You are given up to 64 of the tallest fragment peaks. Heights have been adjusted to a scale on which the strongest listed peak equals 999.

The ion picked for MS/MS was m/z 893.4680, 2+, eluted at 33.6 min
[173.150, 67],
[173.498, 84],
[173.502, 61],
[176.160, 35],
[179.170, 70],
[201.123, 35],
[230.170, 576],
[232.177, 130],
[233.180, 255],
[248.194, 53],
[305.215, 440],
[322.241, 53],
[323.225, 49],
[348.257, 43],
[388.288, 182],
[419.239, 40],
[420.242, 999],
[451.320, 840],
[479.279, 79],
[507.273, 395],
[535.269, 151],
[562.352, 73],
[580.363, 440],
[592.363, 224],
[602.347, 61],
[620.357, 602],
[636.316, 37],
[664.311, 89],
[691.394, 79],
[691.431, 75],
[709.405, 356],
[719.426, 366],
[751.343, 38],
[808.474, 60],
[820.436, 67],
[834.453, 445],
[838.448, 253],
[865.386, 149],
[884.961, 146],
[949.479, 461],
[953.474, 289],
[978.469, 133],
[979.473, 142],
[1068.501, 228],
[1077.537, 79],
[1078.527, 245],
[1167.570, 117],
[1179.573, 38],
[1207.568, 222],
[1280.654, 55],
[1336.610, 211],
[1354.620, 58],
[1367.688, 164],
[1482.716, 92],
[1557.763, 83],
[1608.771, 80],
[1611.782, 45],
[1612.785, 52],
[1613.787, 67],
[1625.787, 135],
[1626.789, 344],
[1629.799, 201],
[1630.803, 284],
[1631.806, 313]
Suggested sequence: [TMTpro]-DDESNLVEEK[TMTpro]
Probability: 99%
Mods: a TMTpro tag on the N-terminus and a TMTpro tag on K10
Explained intensity: 38%
Backbone bonds with an ion: 9 of 9
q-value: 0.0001
Protein match: Kinesin light chain 1 (Klc1, P37285)
Protein positions: 59-68
Taxon: Rattus norvegicus
Residues the ladder does not order: none
Annotation: cleaved tag 305.22 | b1 420.24 | y1 451.32 | a2 507.27 | b2 535.27 | y2-H2O 562.35 | y2 580.36 | a3 636.32 | b3 664.31 | y3-H2O 691.39 | y3 709.41 | b4 751.34 | y4 808.47 | b5 865.39 | precursor-NH3^2+ 884.96 | b6 978.47 | b6 isotope 979.47 | b7 1077.54
Probable co-eluting peptide: [TMTpro]-DSLVDDEEEK[TMTpro] (2+), giving b3 620.36 | b4 719.43 | b5 834.45 | y4 838.45 | b6 949.48 | y5 953.47 | y6 1068.50 | b7 1078.53 | y7 1167.57 | b8 1207.57 | y8 1280.65 | b9 1336.61 | y9 1367.69

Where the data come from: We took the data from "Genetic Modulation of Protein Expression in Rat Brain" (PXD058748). In terms of species, the sample is from Rattus norvegicus. Experimental condition: material: whole brain. Enzymatic digestion was performed using trypsin. These are HCD spectra acquired on Orbitrap Fusion.